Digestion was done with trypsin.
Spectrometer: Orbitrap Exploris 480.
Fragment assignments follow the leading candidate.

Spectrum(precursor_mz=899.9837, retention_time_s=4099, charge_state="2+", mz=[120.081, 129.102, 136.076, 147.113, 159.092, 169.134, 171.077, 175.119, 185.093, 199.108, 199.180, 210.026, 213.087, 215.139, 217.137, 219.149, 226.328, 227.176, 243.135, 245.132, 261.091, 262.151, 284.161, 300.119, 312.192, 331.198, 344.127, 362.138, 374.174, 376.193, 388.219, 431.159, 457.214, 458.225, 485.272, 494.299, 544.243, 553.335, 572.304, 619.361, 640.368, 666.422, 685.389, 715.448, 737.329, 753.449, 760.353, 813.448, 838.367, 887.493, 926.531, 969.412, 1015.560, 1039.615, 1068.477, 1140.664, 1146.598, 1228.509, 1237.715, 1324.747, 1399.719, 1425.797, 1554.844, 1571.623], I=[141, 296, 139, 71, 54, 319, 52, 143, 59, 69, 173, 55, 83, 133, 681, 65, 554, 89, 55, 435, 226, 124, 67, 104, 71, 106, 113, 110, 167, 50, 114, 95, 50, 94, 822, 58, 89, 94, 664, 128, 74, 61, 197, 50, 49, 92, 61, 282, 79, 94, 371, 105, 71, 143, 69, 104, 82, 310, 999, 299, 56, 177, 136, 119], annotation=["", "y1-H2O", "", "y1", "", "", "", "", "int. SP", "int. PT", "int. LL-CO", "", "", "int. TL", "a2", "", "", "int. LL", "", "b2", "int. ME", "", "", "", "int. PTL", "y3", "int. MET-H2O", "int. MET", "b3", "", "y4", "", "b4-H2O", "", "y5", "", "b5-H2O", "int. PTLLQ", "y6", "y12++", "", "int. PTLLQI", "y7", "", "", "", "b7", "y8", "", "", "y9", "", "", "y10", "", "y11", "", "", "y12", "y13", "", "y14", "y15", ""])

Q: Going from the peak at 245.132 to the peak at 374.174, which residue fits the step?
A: A residue mass of 129.043, that of glutamate (E), matches the observed gap of 129.042.

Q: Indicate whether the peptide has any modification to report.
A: None.

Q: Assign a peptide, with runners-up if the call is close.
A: IMETSPTLLQISPGPSK, secure

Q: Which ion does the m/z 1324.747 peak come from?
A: m/z 1324.747 = y13; the last 13 residues (SPTLLQISPGPSK), charge 1+.

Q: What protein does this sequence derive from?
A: Rab11 family-interacting protein 5 (Rab11fip5, A0A0G2K1W1), residues 1301 to 1317.